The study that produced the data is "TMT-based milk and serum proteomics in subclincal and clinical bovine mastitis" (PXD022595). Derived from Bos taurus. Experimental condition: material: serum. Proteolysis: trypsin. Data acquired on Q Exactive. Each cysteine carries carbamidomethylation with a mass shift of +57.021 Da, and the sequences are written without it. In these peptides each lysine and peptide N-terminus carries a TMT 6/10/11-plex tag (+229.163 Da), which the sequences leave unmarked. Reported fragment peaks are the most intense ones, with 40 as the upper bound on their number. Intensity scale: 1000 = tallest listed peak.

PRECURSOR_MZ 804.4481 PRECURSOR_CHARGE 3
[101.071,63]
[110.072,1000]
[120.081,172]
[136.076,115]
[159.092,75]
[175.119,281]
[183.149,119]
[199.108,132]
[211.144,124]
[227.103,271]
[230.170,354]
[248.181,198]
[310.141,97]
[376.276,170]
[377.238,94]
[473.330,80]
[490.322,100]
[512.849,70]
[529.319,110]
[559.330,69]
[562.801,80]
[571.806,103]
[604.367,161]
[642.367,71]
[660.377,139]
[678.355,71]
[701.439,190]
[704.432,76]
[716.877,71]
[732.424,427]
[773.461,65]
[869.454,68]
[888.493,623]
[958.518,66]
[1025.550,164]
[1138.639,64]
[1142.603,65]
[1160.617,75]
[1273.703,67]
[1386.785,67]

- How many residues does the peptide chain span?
  18 residues in total.

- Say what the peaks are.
  y(1) +R 175.119
y(5) 678.355
y(7) +PI 888.493
y(8) +H 1025.550
y(9) +L 1138.639
b(1) +F 377.238
b(2) +L 490.322
b(3) +N 604.367
b(4) +Q 732.424
b(6) +PE 958.518
b(8) +TT 1160.617
b(9) +L 1273.703
b(10) +L 1386.785
b(8)-H2O 1142.603
a(4) 704.432
int. PI-CO 183.149
int. PE-CO 199.108
int. PI 211.144
int. PE 227.103
immonium Q 101.071
immonium H 110.072
immonium F 120.081
cleaved tag 230.170

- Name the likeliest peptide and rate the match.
  1. FLNQPETTLLHPIIQFDR, confident, 99%

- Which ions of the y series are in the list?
  y1, y5, y7, y8 and y9.